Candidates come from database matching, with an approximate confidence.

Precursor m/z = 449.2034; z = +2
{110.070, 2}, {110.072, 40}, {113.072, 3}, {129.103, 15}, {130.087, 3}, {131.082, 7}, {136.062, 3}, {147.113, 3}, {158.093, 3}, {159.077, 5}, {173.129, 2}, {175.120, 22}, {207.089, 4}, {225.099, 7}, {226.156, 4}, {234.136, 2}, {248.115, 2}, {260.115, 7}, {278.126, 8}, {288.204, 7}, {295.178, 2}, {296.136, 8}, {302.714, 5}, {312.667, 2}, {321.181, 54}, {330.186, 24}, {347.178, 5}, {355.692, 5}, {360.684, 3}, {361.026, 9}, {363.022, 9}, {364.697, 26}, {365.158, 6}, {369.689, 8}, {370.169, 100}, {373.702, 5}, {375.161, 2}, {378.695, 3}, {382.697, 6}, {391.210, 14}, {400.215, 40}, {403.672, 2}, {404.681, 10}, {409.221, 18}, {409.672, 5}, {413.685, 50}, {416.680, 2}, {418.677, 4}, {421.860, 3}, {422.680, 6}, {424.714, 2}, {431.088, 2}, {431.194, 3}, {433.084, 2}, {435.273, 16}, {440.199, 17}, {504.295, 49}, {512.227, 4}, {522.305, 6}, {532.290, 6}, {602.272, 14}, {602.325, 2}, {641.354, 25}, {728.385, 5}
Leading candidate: ASHS(ph)FLR (prob. 0.99)
Modifications: phosphorylation on S4; Chemical formula: C36H57N12O13P; Mass error: +1.9 ppm; Matched intensity: 71%; Bonds covered: 6 of 6; From protein: Beta-soluble NSF attachment protein (NAPB, Q9H115); Protein positions: 23-29; Species: Homo sapiens; Observed mass: 896.392 Da; Order not fixed by the main ion series: none
Peak annotations: immonium H 110.07, a2 131.08, y1-NH3 158.09, b2 159.08, y1 175.12, int(SH-H2O) 207.09, int(SH) 225.10, b3-H2O 278.13, y2 288.20, b3 296.14, y5-H3PO4²⁺ 321.18, y6-H3PO4²⁺ 364.70, b4-H3PO4 365.16, y5²⁺ 370.17, prec-H3PO4²⁺ 400.22, y6-H2O²⁺ 404.68, y6²⁺ 413.69, y3 435.27, prec-H2O²⁺ 440.20, y4-H3PO4 504.30, b5-H3PO4 512.23, y4 602.27, y5-H3PO4 641.35, y6-H3PO4 728.39

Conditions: The biological material was derived from Homo sapiens. The sample: material: brain tissue, perirhinal cortex; clinical group: Alzheimer's disease (Braak stage III-IV); extract: Fe(III)-IMAC phosphopeptide enrichment. Digestion was done with trypsin. Measured on Q Exactive HF (HCD).